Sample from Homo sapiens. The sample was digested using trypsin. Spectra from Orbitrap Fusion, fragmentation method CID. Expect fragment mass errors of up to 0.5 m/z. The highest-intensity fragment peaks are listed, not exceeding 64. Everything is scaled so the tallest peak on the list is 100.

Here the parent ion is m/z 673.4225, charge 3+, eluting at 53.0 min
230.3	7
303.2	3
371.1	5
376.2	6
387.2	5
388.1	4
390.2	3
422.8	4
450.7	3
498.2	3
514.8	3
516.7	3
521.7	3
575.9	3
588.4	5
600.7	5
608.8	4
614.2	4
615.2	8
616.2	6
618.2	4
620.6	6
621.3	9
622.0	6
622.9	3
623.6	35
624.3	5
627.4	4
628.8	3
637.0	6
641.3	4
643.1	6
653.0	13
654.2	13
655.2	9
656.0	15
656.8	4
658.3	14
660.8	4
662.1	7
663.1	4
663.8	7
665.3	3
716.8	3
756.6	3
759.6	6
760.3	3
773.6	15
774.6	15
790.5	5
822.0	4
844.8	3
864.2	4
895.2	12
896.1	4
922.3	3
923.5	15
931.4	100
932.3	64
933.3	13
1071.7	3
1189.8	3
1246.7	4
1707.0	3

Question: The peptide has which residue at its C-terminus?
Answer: Lysine (K)

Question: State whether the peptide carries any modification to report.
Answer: Yes. What should be reported: a TMT 6/10/11-plex tag on the N-terminus, a TMT 6/10/11-plex tag on K1, a TMT 6/10/11-plex tag on K10 and a TMT 6/10/11-plex tag on K11.

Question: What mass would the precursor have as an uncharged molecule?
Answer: 2017.246 Da, calculated as (m/z − 1.00728) × 3.

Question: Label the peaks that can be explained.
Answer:
376.2	y1 +K[TMT6plex]
790.5	y3 +GK[TMT6plex]
516.7	y5²⁺ +NQ
623.6	y8²⁺ +AAA
658.3	b2 +[TMT6plex]-K[TMT6plex]A
422.8	b4²⁺ +DA
822.0	b10²⁺
641.3	b2-NH3
773.6	b3 or y3-NH3

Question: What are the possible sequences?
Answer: {"[TMT6plex]-K[TMT6plex]ADAAANQGK[TMT6plex]K[TMT6plex]": 0.99}

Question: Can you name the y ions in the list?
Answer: y1, y3, y5 and y8.